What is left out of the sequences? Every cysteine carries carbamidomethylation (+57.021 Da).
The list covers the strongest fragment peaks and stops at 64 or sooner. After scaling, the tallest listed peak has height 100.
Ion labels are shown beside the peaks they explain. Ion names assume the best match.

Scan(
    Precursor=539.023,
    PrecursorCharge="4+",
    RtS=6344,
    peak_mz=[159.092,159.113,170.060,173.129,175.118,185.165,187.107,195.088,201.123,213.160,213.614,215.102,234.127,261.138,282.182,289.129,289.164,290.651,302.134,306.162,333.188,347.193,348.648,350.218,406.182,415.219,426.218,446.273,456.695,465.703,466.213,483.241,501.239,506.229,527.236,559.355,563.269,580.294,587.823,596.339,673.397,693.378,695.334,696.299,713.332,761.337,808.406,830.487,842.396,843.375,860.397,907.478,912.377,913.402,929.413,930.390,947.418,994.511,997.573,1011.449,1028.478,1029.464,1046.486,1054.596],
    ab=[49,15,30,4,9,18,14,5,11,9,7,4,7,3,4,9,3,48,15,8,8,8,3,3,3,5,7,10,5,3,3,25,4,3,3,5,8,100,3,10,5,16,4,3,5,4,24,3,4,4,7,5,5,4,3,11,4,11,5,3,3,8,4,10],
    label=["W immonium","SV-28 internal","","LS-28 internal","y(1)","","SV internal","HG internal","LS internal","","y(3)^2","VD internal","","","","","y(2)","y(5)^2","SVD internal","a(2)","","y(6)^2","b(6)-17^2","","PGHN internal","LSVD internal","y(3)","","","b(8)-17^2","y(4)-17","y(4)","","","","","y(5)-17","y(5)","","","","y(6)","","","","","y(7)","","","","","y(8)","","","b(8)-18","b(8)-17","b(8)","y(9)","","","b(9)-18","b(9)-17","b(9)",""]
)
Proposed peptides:
- WFANHGFSVLSVDLPGHNR, 0.99
Mods: none | Formula: C99H141N29O26 | Calculated monoisotopic mass: 2152.0603 Da | Share of listed intensity explained: 69% | Bonds covered: 11 of 18 | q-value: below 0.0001 | Taxon: Cupriavidus metallidurans | Order not fixed by the main ion series: W1-S8
Probably co-isolated: VLVLHGPNLNLLGTR [z=3] - 213.160 is b(2), 333.188 is y(3), 446.273 is y(4), 559.355 is y(5), 673.397 is y(6), 830.487 is b(8), 997.573 is y(9), 1054.596 is y(10)

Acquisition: The biological material was derived from Cupriavidus metallidurans CH34. Sample details: medium: Tris-buffered mineral salt medium with sodium gluconate. The digesting enzyme was trypsin. Spectra from Orbitrap Exploris 480, fragmentation method HCD.